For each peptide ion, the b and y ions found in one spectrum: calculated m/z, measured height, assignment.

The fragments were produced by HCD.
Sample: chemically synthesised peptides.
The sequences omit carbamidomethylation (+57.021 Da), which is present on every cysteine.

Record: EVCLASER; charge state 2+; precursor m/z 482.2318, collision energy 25
175.119	5 "y1+"
229.118	13 "b2+"
231.619	1 "y4++"
288.161	1 "y5++"
304.162	6 "y2+"
368.176	57 "y6++"
389.149	9 "b3+"
391.194	49 "y3+"
417.711	4 "y7++"
462.231	100 "y4+"
502.233	2 "b4+"
573.270	1 "b5+"
575.315	49 "y5+"
735.345	55 "y6+"
834.414	1 "y7+"

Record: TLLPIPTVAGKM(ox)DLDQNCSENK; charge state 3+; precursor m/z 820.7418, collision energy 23
147.113	1 "y1+"
215.139	64 "b2+"
261.156	2 "y2+"
328.223	23 "b3+"
425.276	4 "b4+"
477.230	1 "y4+"
538.360	3 "b5+"
751.304	1 "y6+"
813.348	4 "y14++"
862.883	1 "y15++"
879.362	3 "y7+"
961.933	52 "y17++"
994.389	2 "y8+"
1018.475	5 "y18++"
1036.014	5 "b19++"
1067.001	100 "y19++"
1100.535	1 "b20++"
1123.543	16 "y20++"
1222.500	1 "y10+"
1369.536	1 "y11+"

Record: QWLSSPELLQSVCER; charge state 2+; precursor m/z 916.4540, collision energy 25
175.119	4 "y1+"
304.162	1 "y2+"
315.145	29 "b2+"
428.229	25 "b3+"
464.192	16 "y3+"
515.261	6 "b4+"
563.261	5 "y4+"
602.293	7 "b5+"
615.811	26 "y10++"
650.293	21 "y5+"
659.327	8 "y11++"
702.843	2 "y12++"
759.385	4 "y13++"
778.351	26 "y6+"
828.389	1 "b7+"
852.425	4 "y14++"
891.435	22 "y7+"
941.473	2 "b8+"
1004.519	10 "y8+"
1054.557	3 "b9+"
1133.562	5 "y9+"
1182.615	3 "b10+"
1230.615	100 "y10+"
1317.647	32 "y11+"
1404.679	56 "y12+"
1517.763	31 "y13+"

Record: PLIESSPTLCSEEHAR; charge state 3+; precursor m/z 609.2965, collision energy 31
175.119	20 "y1+"
192.111	5 "y3++"
211.144	92 "b2+"
246.156	13 "y2+"
324.228	19 "b3+"
364.670	10 "y6++"
383.215	18 "y3+"
444.685	25 "y7++"
453.271	30 "b4+"
512.258	26 "y4+"
540.303	6 "b5+"
551.751	5 "y9++"
600.277	100 "y10++"
627.335	17 "b6+"
641.300	21 "y5+"
643.793	26 "y11++"
687.309	29 "y12++"
728.332	69 "y6+"
751.831	32 "y13++"
808.373	37 "y14++"
825.435	20 "b8+"
864.915	12 "y15++"
888.363	79 "y7+"
1001.447	32 "y8+"
1102.495	13 "y9+"
1199.547	26 "y10+"
1373.611	4 "y12+"

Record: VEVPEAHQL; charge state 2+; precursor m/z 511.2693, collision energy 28
132.102	1 "y1+"
229.118	100 "b2+"
260.160	1 "y2+"
328.187	11 "b3+"
347.680	25 "y6++"
397.214	15 "y7++"
397.219	15 "y3+"
445.722	1 "b8++"
461.735	1 "y8++"
468.257	6 "y4+"
597.299	3 "y5+"
694.352	87 "y6+"
762.378	1 "b7+"
793.420	24 "y7+"
890.437	1 "b8+"
922.463	4 "y8+"

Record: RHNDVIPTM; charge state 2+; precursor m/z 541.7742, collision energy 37
150.058	22 "y1+"
251.106	42 "y2+"
262.122	32 "b4++"
311.656	10 "b5++"
348.159	49 "y3+"
523.237	96 "b4+"
622.306	100 "b5+"
735.390	89 "b6+"

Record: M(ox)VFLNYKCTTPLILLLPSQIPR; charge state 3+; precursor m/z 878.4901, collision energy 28
175.119	2 "y1+"
247.111	6 "b2+"
272.172	5 "y2+"
349.203	5 "y6++"
385.256	1 "y3+"
394.180	7 "b3+"
405.745	3 "y7++"
507.264	3 "b4+"
600.346	2 "y5+"
621.307	3 "b5+"
637.799	2 "b10++"
686.325	4 "b11++"
697.399	100 "y6+"
742.867	15 "b12++"
784.370	4 "b6+"
799.409	29 "b13++"
810.483	30 "y7+"
855.952	21 "b14++"
912.494	5 "b15++"
923.567	23 "y8+"
1036.651	13 "y9+"
1149.735	4 "y10+"
1274.591	9 "b10+"
1359.872	2 "y12+"
1484.728	2 "b12+"

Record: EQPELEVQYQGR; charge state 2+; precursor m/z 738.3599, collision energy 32
175.119	5 "y1+"
232.140	13 "y2+"
258.108	24 "b2+"
355.161	1 "b3+"
360.199	11 "y3+"
375.698	1 "y6++"
484.204	1 "b4+"
496.762	1 "y8++"
523.262	27 "y4+"
561.283	1 "y9++"
597.288	2 "b5+"
609.809	58 "y10++"
651.321	40 "y5+"
726.330	1 "b6+"
750.389	50 "y6+"
879.432	55 "y7+"
992.516	54 "y8+"
1121.559	21 "y9+"
1218.611	100 "y10+"

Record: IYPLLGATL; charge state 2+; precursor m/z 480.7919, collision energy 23
132.102	100 "y1+"
233.150	57 "y2+"
277.155	65 "b2+"
684.429	55 "y7+"
728.434	40 "b7+"
829.482	47 "b8+"

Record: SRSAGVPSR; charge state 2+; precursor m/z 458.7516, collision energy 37
175.119	78 "y1+"
244.140	20 "b2+"
262.151	6 "y2+"
331.172	4 "b3+"
359.204	38 "y3+"
402.210	3 "b4+"
415.236	7 "y8++"
458.272	12 "y4+"
515.294	40 "y5+"
558.299	81 "b6+"
586.331	35 "y6+"
655.352	13 "b7+"
673.363	100 "y7+"
742.384	17 "b8+"